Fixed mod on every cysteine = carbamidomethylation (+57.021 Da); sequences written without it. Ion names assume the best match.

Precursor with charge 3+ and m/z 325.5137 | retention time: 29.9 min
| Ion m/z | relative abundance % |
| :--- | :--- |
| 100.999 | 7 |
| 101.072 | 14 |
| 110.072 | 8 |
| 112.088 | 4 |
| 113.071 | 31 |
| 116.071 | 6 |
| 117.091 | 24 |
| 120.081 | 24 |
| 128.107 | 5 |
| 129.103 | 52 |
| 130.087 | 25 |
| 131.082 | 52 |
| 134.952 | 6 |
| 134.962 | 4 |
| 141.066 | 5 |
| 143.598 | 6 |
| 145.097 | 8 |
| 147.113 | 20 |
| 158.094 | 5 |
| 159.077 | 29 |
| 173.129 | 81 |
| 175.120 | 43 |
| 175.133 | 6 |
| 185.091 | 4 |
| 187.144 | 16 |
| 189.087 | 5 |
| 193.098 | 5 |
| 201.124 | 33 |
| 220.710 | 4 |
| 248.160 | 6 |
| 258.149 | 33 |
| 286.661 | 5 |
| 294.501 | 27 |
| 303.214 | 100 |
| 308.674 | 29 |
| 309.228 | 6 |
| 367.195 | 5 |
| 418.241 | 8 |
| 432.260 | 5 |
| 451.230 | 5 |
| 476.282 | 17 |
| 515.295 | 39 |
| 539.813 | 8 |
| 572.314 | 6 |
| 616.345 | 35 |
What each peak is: y1 at 175.120, y2 at 303.214, y3 at 418.241, y4 at 515.295, y4++ at 258.149, y5 at 616.345, y5++ at 308.674, b2 at 159.077, y1-NH3 at 158.094, y2-NH3++ at 143.598, b2-H2O at 141.066, a2 at 131.082, internal TV-CO at 173.129, internal TV at 201.124, imm R-NH3 at 112.088
First choice: GTTVTPDKR (confidence 99%)
PTMs: none
Chemical formula: C40H71N13O15
Calculated monoisotopic mass: 973.5193 Da
Backbone bonds with an ion: 6 of 8
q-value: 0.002
Precursor neutral mass: 973.519 Da

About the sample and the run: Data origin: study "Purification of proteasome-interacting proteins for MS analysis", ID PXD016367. Source species: Homo sapiens. Formaldehyde cross-linking, lysis with bortezomib, anti-FLAG agarose pull-down, 3xFLAG peptide elution, decrosslinking in LDS buffer, short SDS-PAGE, in-gel trypsin digestion, LC-MS/MS on Q Exactive. Sample details: strain: HCT116; material: cells; genotype: PSMD6-EGFP-3xFLAG knock-in (homozygous); treatment: formaldehyde cross-linking 0.2%; extract: anti-FLAG pull-down, FLAG peptide elution. Protease: trypsin. Fragmentation: HCD; instrument: Q Exactive.